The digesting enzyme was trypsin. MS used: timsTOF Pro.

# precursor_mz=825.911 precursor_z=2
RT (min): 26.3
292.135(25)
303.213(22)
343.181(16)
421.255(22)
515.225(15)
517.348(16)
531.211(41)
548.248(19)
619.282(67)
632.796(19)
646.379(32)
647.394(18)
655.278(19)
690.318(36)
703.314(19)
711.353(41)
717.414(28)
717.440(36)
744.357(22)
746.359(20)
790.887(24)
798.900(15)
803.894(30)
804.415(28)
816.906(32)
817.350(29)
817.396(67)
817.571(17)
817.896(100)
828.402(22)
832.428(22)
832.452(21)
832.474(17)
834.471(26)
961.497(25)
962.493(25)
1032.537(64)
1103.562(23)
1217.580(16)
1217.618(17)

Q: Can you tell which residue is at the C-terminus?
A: The residue is lysine (K).

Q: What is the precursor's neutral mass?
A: Neutral mass = 2 × (m/z − 1.00728) = 1649.807 Da.

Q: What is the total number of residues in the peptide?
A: The peptide has 16 residues.

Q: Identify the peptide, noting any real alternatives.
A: AASGFNAAEDAQ[Deamidated]TLRK 0.98

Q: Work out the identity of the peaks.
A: 303.213 -> y2 | 517.348 -> y4 | 646.379 -> y5 | 717.414 -> y6 | 832.452 -> y7 | 961.497 -> y8 | 1032.537 -> y9 | 1103.562 -> y10 | 1217.618 -> y11 | 711.353 -> y13^2+ | 548.248 -> b6 | 619.282 -> b7 | 690.318 -> b8 | 746.359 -> y14-NH3^2+ | 531.211 -> b6-NH3 | 816.906 -> parent-H2O^2+ | 817.396 -> parent-NH3^2+ | 817.896 -> parent-NH3^2+ iso1 | 962.493 -> y8 iso1

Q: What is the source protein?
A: Annexin A4 (ANXA4, P13214), residues 10 to 25.

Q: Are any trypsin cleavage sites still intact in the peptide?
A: 1, located after R15.